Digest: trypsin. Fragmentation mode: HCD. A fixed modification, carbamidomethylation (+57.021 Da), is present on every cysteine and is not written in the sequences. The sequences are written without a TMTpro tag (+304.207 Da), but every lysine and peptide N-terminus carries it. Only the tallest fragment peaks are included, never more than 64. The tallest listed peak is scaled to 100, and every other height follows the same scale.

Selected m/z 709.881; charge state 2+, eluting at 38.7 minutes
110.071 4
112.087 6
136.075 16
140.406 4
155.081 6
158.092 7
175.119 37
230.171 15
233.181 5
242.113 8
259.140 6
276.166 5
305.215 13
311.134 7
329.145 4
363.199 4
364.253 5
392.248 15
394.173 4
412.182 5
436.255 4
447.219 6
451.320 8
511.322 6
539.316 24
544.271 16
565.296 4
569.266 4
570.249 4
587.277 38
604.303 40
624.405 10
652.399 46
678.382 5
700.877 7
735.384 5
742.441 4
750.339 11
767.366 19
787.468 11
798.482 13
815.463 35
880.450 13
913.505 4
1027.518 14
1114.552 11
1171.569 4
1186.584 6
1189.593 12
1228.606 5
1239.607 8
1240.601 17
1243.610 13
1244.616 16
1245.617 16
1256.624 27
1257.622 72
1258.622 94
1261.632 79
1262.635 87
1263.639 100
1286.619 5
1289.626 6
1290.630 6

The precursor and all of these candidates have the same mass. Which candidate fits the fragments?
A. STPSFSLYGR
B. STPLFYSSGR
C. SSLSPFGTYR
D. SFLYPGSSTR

The answer is D. The b and y ions that match come to 3 for A, 4 for B, 3 for C and 11 for D.

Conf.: 99%
Interpreted peaks:
m/z 652.40: b3
m/z 604.30: y6
m/z 587.28: y6-NH3
m/z 175.12: y1
m/z 815.46: b4
m/z 539.32: b2
m/z 767.37: y7
m/z 136.08: imm Y
m/z 392.25: b1
m/z 1027.52: y9
m/z 305.22: tag ion
m/z 880.45: y8
m/z 750.34: y7-NH3
m/z 787.47: a4
m/z 624.41: a3
m/z 242.11: internal PGS
m/z 158.09: y1-NH3
m/z 700.88: precursor-H2O++
m/z 259.14: y2-NH3
m/z 112.09: imm R-NH3
m/z 511.32: a2
m/z 276.17: y2
m/z 364.25: a1
m/z 329.15: internal PGSS
m/z 363.20: y3